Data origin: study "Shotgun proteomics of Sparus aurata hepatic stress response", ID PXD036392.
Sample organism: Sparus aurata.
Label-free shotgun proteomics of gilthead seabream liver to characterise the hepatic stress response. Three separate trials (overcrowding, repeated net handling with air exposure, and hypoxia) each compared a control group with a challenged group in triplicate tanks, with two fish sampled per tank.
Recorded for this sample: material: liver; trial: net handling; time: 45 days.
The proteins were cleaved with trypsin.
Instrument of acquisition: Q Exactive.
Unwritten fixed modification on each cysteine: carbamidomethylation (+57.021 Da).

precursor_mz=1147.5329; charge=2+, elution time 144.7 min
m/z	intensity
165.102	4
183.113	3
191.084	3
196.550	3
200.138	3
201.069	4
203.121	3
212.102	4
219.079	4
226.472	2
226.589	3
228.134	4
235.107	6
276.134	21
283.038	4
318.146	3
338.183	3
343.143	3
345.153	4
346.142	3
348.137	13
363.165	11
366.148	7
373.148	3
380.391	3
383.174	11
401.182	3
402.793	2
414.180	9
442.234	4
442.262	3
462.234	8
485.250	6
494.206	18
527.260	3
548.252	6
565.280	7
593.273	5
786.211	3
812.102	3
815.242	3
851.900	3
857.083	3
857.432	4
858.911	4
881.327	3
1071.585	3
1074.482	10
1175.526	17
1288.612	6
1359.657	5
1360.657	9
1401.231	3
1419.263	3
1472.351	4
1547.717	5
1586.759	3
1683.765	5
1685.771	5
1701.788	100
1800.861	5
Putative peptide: MSFQVPGGMAITGCMLQFYR
Confidence: very strong
Also possible: none found
Modified residues: only the fixed ones | Formula: C101H156N26O27S4 | Theoretical neutral mass: 2293.0516 Da | Share of listed intensity explained: 75% | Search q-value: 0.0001 | Protein: Sidoreflexin (SFXN2, A0A671X6B9) | Residues: 90-109 | Protein's organism: Sparus aurata
Peak annotations: 1701.788 is y15 | 276.134 is int FQ | 494.206 is b4 | 1175.526 is y9 | 348.137 is b3-H2O | 363.165 is int SFQ | 1074.482 is y8 | 414.180 is int PGGMA | 1360.657 is y11 isotope | 462.234 is int SFQV | 366.148 is b3 | 565.280 is a5 | 1288.612 is y10 | 235.107 is int SF | 485.250 is y3 | 1359.657 is y11 | 593.273 is b5 | 1800.861 is y16 | 1683.765 is y15-H2O | 1547.717 is y13 | 228.134 is int QV | 857.432 is y6 | 345.153 is int SFQ-H2O | 212.102 is int PGG | 219.079 is b2 | 201.069 is b2-H2O | 343.143 is int PGGM | 338.183 is y2 | 527.260 is int PGGMAI | 200.138 is int QV-CO | 191.084 is a2